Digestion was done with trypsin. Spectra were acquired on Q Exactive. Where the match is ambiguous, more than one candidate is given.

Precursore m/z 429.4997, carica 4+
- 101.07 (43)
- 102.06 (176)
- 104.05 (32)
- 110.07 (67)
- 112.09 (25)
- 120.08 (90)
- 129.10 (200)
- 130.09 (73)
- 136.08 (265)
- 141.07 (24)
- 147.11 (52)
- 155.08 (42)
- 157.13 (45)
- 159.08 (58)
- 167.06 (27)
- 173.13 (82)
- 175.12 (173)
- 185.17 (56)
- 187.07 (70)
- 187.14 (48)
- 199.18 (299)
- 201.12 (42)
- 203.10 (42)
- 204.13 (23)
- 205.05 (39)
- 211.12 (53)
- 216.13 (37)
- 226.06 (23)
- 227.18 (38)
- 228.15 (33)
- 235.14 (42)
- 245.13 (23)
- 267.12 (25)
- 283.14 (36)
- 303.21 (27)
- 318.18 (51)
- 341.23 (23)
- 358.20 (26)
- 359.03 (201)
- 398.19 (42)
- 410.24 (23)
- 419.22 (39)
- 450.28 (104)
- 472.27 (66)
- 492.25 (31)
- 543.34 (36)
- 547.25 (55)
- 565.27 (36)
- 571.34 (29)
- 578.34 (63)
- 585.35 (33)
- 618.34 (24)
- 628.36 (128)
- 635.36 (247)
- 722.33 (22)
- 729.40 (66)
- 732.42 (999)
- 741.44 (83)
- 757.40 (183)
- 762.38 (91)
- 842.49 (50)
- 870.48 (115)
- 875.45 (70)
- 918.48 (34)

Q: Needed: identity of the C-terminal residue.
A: R = arginine.

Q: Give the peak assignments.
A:
ion	m/z
Imm-Q	101.07
Imm-E	102.06
Imm-R-NH3	112.09
Imm-F	120.08
int(PG)	155.08
int(GE-CO)	159.08
y1	175.12
int(GE)	187.07
a2	199.18
b2	227.18
int(AR)	228.15
int(PF)	245.13
int(PGQ)	283.14
y2	303.21
y5++	318.18
int(IAR)	341.23
y6-NH3++	358.20
y3	450.28
int(ARPF)	472.27
y4	578.34
y5-NH3	618.34
y5	635.36
y6	732.42
y8	918.48

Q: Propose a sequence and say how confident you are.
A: IIARPFVGEPGQFKR (99%)

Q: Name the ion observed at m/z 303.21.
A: For m/z 303.21, the assignment is y2: the last 2 residues (KR), charge 1+.

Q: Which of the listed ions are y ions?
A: y1, y2, y3, y4, y5, y6 and y8.

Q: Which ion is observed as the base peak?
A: The ion observed at m/z 732.42 is y6. It represents the last 6 residues (PGQFKR), charge 1+.

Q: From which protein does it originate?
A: Phosphopentomutase (drm, P46353), residues 196 to 210.